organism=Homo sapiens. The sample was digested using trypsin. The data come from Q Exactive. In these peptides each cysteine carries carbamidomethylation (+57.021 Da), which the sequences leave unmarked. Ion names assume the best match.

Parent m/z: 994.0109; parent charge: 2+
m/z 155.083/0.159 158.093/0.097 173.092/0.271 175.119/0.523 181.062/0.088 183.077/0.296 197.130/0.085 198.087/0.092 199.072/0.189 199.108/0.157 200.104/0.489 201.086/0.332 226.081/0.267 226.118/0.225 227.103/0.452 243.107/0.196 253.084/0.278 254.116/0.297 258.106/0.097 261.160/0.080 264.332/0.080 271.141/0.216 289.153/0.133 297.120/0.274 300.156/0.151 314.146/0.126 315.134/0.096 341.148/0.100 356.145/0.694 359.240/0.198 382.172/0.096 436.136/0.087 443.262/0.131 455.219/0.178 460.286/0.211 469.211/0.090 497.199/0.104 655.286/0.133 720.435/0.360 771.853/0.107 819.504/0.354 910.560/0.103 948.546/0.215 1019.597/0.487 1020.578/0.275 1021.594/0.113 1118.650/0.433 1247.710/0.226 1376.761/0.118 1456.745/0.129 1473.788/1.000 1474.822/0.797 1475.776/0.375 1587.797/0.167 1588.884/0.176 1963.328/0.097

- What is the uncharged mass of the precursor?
  Neutral mass = 2 × (m/z − 1.00728) = 1986.007 Da.

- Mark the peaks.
  y1 175.119, y3 359.240, y4 460.286, y6 720.435, y7 819.504, y8 948.546, y9 1019.597, y10 1118.650, y11 1247.710, y13 1473.788, b2 201.086, y1-NH3 158.093, y4-NH3 443.262, y13-NH3 1456.745, b2-H2O 183.077, b3-H2O 254.116, b4-H2O 382.172, b5-NH3 497.199, a2 173.092, internal PE-CO 199.108, internal AQ 200.104, internal PE 227.103, internal QN 243.107, internal FL 261.160, internal AAQ 271.141, internal EVA 300.156, internal AQN 314.146, internal PEE 356.145, internal PEEVAE 655.286

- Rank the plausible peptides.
  EAAQNPEEVAEVFLTALR (99%)

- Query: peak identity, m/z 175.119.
  m/z 175.119 represents y1, namely the last residue (R), charge 1+.

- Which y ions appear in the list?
  y1, y3, y4, y6, y7, y8, y9, y10, y11 and y13.